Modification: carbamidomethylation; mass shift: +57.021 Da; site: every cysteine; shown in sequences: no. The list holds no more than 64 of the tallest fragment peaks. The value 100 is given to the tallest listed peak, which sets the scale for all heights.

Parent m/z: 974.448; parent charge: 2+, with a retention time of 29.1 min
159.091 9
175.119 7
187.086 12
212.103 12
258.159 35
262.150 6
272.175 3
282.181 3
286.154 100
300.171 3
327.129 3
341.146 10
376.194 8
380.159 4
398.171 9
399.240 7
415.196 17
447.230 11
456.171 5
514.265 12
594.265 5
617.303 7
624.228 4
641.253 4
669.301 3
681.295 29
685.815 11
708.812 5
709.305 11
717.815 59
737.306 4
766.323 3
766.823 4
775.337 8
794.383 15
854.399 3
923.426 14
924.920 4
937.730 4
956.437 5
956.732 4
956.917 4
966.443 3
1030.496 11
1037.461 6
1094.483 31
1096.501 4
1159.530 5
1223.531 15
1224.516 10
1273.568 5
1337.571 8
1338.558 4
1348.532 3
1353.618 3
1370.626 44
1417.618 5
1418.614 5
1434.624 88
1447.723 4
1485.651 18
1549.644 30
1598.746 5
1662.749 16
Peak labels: 175.119 y1; 262.150 y2; 376.194 y3; 447.230 y4; 594.265 y5; 681.295 y6; 794.383 y7; 923.426 y8; 1037.461 y9; 1094.483 y10; 1223.531 y11; 1337.571 y12; 669.301 y12^2+; 1434.624 y13; 717.815 y13^2+; 1549.644 y14; 775.337 y14^2+; 1662.749 y15; 924.920 y16^2+; 286.154 b2; 399.240 b3; 514.265 b4; 854.399 b7; 617.303 y6-CH4SO; 1030.496 y10-CH4SO; 1159.530 y11-CH4SO; 1273.568 y12-CH4SO; 1370.626 y13-CH4SO; 1417.618 y13-NH3; 685.815 y13-CH4SO^2+; 708.812 y13-H2O^2+; 709.305 y13-NH3^2+; 1485.651 y14-CH4SO; 766.323 y14-H2O^2+; 766.823 y14-NH3^2+; 1598.746 y15-CH4SO; 258.159 a2; 212.103 internal PN; 272.175 internal WL-CO; 300.171 internal WL; 327.129 internal DPN; 341.146 internal PNE; 415.196 internal WLD; 456.171 internal DPNE; 641.253 internal PNEGNE; 159.091 imm(W); 1418.614 y13-NH3 isotope
Match: VWLDPNEGNEISM(+15.99)ANSR
Probability correct: 99%
Alternative assignments: nothing close
Calculated monoisotopic mass: 1946.8792 Da
Matched intensity: 89%
Bonds covered: 16 of 16
Observed mass: 1946.881 Da
Residues whose order the peaks leave open: none

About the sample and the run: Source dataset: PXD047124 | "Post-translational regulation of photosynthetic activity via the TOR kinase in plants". The sample was prepared from Nicotiana benthamiana. Conditions of this sample: material: leaf. Digestion enzyme: trypsin. Instrument used: Q Exactive. Fragmentation used: HCD.